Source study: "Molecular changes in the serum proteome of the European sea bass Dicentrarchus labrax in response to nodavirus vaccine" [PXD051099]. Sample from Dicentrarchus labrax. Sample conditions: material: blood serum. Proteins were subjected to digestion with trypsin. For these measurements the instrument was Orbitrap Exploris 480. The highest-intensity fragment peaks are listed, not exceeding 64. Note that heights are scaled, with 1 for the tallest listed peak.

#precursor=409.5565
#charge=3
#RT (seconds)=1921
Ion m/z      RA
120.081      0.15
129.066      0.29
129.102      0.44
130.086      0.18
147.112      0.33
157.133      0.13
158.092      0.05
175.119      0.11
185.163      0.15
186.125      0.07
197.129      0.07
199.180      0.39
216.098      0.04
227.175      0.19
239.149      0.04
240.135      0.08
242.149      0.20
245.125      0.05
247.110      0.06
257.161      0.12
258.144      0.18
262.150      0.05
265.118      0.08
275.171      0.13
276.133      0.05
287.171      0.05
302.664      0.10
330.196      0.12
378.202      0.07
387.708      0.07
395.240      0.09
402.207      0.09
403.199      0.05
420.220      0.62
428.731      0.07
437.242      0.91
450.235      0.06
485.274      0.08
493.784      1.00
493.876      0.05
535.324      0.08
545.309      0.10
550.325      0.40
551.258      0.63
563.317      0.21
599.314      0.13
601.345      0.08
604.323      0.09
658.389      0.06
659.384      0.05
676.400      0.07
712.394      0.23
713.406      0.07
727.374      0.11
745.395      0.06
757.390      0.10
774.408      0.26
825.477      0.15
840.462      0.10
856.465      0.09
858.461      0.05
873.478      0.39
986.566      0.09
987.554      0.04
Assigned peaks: y1 +R (175.12) | y2 +S (262.15) | y4 +GT (420.22) | y5 +M (551.26) | y5^2 (276.13) | b2 +GK (186.13) | b3 +T (287.17) | b4 +Y (450.24) | b5 +L (563.32) | b6 +I (676.40) | y1-17 (158.09) | y2-17 (245.13) | y4-18 (402.21) | y4-17 (403.20) | b5-18 (545.31) | b6-18 (658.39) | b6-17 (659.38) | b6-17^2 (330.20) | a5 (535.32) | int(TYL) (378.20)
Best hit: GKTYLIMGTSR
Chance of being right: 0.99
Modifications: none
Mass error: -1.0 ppm
Intensity explained: 25%
Cleavages seen: 8 of 10
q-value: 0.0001
Protein: Complement component c3-1 (C3, F8R8R0)
Location: 1587-1597
Neutral mass: 1225.648 Da